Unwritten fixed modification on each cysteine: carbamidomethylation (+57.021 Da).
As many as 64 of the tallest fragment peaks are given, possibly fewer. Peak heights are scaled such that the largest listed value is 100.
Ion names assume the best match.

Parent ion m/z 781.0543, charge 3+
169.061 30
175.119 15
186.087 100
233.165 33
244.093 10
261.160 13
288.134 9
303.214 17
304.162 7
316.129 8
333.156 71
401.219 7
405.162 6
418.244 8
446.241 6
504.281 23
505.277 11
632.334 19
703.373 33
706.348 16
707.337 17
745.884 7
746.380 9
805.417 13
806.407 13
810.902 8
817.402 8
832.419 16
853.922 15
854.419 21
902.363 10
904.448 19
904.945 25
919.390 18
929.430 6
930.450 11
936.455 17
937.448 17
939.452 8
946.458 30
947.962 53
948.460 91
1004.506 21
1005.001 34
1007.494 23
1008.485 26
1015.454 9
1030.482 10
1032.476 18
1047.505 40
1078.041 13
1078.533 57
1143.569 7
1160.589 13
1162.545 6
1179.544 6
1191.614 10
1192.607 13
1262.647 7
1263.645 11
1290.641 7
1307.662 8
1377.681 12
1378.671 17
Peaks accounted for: b2-NH3+ = 169.061 | y1+ = 175.119 | b2+ = 186.087 | FI-CO internal = 233.165 | FI internal = 261.160 | y2+ = 303.214 | b3-NH3+ = 316.129 | b3+ = 333.156 | y3-NH3+ = 401.219 | STSE internal = 405.162 | y3+ = 418.244 | b4+ = 446.241 | y4+ = 505.277 | y6+ = 707.337 | y14++ = 746.380 | y7+ = 806.407 | y15++ = 810.902 | y16++ = 854.419 | y17++ = 904.945 | y8+ = 937.448 | y18-H2O++ = 939.452 | b9-NH3+ = 946.458 | y18++ = 948.460 | y19++ = 1005.001 | y9+ = 1008.485 | y20++ = 1078.533 | y11+ = 1192.607 | b12+ = 1262.647 | y12+ = 1263.645 | y13+ = 1378.671
Candidates:
1) GQFISTSEIDALAAMVSDSN(+0.98)KR, firm, 99%
PTMs: deamidation on N20; Elemental formula: C98H161N27O37S; Precursor mass error: +6.1 ppm; Intensity explained: 59%; Backbone bonds with an ion: 19 of 21; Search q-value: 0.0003; Measured neutral mass: 2340.141 Da; Order not shown by the fragments: G1-Q2, S17-D18

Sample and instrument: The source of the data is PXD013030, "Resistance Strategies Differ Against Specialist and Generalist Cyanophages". The sample: organism: Synechococcus; treatment: cyanophage infection. Digestion enzyme: trypsin. Instrument used: Q Exactive. Fragmentation used: HCD.